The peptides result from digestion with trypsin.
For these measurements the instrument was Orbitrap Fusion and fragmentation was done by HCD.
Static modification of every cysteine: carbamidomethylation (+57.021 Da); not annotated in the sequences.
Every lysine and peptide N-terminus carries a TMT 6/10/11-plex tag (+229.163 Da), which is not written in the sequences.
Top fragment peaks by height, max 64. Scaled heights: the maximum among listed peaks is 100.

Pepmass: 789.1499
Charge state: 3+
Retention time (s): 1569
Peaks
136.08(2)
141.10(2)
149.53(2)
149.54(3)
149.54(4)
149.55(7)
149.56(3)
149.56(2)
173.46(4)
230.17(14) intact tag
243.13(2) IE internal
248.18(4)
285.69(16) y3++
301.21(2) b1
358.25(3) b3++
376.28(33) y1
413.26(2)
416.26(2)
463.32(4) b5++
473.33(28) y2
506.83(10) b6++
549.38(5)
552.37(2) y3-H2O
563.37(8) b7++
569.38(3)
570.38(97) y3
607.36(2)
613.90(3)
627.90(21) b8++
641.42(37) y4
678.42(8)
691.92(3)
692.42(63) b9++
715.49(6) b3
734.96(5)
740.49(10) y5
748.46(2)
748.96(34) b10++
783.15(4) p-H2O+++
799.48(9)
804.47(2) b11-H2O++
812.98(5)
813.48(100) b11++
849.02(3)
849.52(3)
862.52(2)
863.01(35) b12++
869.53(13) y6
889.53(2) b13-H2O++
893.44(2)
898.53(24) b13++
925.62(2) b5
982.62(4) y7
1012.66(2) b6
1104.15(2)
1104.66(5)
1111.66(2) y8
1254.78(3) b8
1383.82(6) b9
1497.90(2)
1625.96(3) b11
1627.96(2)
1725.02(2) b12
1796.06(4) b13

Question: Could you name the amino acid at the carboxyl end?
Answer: Lysine (K).

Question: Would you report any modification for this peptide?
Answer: No modifications to list.

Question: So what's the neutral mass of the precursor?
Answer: The calculation (m/z − 1.00728) × 3 returns 2364.428 Da.

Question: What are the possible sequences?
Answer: AGKPLSIEEIEVAPPK
Probability correct: 99%

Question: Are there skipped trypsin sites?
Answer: No missed sites.

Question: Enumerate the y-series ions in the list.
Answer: y1, y2, y3, y4, y5, y6, y7 and y8.

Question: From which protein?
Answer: Alcohol dehydrogenase class-3 (ADH5, P11766), residues 16 to 31.

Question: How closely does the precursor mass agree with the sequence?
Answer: The error is +1.8 ppm, given a calculated m/z of 789.1485.